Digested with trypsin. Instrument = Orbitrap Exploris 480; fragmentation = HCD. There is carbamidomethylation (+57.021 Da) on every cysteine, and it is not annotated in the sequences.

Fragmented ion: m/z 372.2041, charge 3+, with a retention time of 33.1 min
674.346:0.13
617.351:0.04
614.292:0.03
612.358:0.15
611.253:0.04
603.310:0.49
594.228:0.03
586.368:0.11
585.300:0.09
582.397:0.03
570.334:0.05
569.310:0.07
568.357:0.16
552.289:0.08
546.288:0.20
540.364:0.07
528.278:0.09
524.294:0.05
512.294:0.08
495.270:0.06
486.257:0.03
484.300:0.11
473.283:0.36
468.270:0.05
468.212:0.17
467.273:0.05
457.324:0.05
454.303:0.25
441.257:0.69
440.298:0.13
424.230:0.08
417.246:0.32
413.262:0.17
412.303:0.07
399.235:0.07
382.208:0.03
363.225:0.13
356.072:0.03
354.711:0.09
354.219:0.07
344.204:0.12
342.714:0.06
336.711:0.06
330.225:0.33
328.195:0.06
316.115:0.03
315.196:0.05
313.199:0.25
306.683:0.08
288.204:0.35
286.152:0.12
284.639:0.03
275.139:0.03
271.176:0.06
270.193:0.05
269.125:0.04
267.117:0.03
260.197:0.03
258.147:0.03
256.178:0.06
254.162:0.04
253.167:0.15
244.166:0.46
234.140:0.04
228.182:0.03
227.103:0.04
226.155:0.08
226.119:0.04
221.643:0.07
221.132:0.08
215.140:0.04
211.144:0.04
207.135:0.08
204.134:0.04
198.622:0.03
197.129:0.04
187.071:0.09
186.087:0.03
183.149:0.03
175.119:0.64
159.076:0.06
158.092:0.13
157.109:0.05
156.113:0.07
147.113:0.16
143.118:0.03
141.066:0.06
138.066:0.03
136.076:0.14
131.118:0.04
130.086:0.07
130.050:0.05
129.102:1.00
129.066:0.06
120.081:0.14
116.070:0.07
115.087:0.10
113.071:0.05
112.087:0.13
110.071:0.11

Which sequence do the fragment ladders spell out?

The precursor has m/z 372.2041 and charge 3+, which gives a neutral mass of 1113.590 Da.

Starting from water plus a proton (19.018), the y series reads from the C-terminus:
y1 175.119: +156.101 = R
y2 288.204: +113.085 = L/I
y3 417.246: +129.042 = E
y4 546.288: +129.042 = E
y5 603.310: +57.022 = G
y6 674.346: +71.036 = A
How far from the last y ion to MH+? 440.25 = a stretch of undetermined residues

Start at 1.007 (a proton) and follow the b series from the N-terminus:
b2 256.178: +255.171 = a gap that fits R + V (order open)
b3 313.199: +57.021 = G
b4 441.257: +128.058 = Q
b5 512.294: +71.037 = A
b6 569.310: +57.016 = G

Partial sequence: [gap 255.171]GQAGEELR. Mass does not tell L from I, so L stands for either.

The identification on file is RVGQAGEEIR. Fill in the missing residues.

RV accounts for the 255.171 gap (calc. 255.170).
Peptide mass: 1113.589 Da (calculated).

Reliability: near certain, 99%
Peak labels: 175.119: y1 | 288.204: y2 | 417.246: y3 | 546.288: y4 | 603.310: y5 | 674.346: y6 | 256.178: b2 | 313.199: b3 | 441.257: b4 | 221.132: b4 2+ | 512.294: b5 | 569.310: b6 | 157.109: y1-H2O | 158.092: y1-NH3 | 270.193: y2-H2O | 271.176: y2-NH3 | 399.235: y3-H2O | 528.278: y4-H2O | 585.300: y5-H2O | 120.081: b2-NH3 2+ | 424.230: b4-NH3 | 495.270: b5-NH3 | 552.289: b6-NH3 | 228.182: a2 | 413.262: a4 | 484.300: a5 | 316.115: int. GEE | 112.087: imm(R-NH3)